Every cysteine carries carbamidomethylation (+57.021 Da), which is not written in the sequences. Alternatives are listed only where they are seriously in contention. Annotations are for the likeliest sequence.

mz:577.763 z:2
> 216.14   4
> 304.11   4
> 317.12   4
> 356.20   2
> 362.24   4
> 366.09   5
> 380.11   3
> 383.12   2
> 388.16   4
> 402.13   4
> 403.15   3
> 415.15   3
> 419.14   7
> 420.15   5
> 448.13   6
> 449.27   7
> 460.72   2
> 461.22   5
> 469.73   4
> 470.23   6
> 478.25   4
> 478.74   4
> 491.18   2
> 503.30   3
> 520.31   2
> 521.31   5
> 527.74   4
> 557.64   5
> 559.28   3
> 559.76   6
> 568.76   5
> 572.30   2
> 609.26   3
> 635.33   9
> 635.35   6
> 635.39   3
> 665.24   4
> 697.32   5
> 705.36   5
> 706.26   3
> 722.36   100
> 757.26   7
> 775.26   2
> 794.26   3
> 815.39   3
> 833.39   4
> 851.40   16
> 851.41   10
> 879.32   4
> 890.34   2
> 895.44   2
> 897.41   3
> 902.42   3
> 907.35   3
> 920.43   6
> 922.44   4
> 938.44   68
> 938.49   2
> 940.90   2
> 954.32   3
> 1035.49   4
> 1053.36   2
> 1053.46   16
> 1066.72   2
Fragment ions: {"362.24": "y3", "449.27": "y4", "520.31": "y5", "635.33": "y6", "722.36": "y7", "851.41": "y8", "938.44": "y9", "469.73": "y9(2+)", "1053.46": "y10", "304.11": "b3", "706.26": "b7", "833.39": "y8-H2O", "920.43": "y9-H2O", "460.72": "y9-H2O(2+)", "415.15": "b4-H2O", "568.76": "precursor-H2O(2+)", "403.15": "internal ESDA", "419.14": "internal DSES"}
Top candidate: TDSESDASSKK (prob. 99%)
Intensity explained: 58%; Bonds covered: 8 of 10; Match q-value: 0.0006; Precursor neutral mass: 1153.511 Da; Order not fixed by the main ion series: S9-K11

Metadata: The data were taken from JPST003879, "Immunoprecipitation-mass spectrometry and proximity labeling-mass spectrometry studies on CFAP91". This one is from Mus musculus. Experimental condition: method: nanoLC-MS/MS, timsTOF Pro. Proteolytic enzyme: trypsin.